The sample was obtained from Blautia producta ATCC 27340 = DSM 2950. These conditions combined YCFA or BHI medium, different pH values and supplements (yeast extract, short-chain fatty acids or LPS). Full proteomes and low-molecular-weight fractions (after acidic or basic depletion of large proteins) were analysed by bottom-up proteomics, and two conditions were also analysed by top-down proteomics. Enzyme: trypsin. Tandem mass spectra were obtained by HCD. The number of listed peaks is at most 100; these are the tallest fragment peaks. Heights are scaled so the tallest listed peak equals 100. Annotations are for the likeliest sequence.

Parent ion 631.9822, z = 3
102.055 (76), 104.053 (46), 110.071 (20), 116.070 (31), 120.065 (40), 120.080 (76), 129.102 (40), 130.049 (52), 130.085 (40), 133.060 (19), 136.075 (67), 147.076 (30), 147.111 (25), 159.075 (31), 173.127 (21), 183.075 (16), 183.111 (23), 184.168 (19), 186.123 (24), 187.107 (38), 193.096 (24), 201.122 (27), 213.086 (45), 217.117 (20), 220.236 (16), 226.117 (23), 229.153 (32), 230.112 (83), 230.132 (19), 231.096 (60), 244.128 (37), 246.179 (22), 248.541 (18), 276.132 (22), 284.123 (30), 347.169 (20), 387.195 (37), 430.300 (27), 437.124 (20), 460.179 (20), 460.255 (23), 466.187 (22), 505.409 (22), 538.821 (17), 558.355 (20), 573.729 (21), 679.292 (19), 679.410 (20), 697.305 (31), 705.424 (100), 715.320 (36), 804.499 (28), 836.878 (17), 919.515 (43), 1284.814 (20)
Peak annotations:
102.055  immonium E
104.053  immonium M
120.080  immonium F
129.102  y1-H2O
130.085  y1-NH3
147.111  y1
229.153  y2-NH3
246.179  y2
347.169  internal-FQA
430.300  y4
460.255  internal-FQAI
558.355  y5
697.305  b7-H2O
705.424  y6
715.320  b7
804.499  y7
919.515  y8
Best match: QVDGTVDMEDVFQAIVK, probability 99%
Modified residues: none | Formula: C82H132N20O29S | Monoisotopic mass: 1892.9190 Da | Precursor mass error: +3.1 ppm | Share of listed intensity explained: 39% | Taxon: Blautia producta